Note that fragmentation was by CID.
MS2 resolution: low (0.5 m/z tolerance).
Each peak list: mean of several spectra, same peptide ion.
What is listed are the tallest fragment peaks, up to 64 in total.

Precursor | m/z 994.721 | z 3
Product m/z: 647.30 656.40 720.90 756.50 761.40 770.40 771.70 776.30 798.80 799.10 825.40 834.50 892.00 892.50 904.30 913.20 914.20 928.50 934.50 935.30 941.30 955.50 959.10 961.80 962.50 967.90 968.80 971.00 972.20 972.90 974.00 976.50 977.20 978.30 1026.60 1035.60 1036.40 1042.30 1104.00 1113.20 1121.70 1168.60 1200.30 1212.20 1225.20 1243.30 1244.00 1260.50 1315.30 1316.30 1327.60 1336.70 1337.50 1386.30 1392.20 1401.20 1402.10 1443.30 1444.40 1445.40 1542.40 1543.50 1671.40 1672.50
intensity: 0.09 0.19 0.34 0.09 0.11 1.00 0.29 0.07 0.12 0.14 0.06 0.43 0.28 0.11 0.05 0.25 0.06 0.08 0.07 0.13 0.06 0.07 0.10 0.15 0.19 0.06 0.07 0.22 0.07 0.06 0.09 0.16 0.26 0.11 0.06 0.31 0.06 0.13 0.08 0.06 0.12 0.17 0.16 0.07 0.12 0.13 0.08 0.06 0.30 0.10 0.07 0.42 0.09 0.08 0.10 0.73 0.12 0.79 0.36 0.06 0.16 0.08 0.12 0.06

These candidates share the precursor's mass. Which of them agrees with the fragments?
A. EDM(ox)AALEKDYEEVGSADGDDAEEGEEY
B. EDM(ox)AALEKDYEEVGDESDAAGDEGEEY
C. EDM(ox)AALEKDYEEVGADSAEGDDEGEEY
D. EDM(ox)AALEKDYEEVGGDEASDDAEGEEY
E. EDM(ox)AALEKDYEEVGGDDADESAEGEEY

C

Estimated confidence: confident, 99%
Interpreted peaks: 647.30 b(6) or b(11)-H2O²⁺ | 656.40 b(11)²⁺ | 720.90 b(12)²⁺ | 761.40 b(13)-H2O²⁺ | 770.40 b(13)²⁺ | 776.30 b(7) | 799.10 b(14)²⁺ | 825.40 b(15)-H2O²⁺ | 834.50 b(15)²⁺ | 892.00 b(16)²⁺ | 904.30 b(8) | 913.20 y(8) | 914.20 y(8) iso1 | 935.30 b(17)²⁺ | 961.80 b(18)-H2O²⁺ | 971.00 b(18)²⁺ | 1035.60 b(19)²⁺ | 1042.30 y(9) | 1104.00 y(20)²⁺ | 1113.20 y(10) | 1121.70 b(21)²⁺ | 1168.60 y(21)²⁺ | 1200.30 y(11) | 1225.20 y(22)²⁺ | 1243.30 b(23)²⁺ | 1260.50 y(23)²⁺ | 1315.30 y(12) | 1316.30 y(12) iso1 | 1327.60 b(25)-H2O²⁺ | 1336.70 b(25)²⁺ | 1386.30 y(13) | 1401.20 b(26)²⁺ | 1443.30 y(14) | 1444.40 y(14) iso1 | 1542.40 y(15) | 1543.50 y(15) iso1 | 1671.40 y(16) | 1672.50 y(16) iso1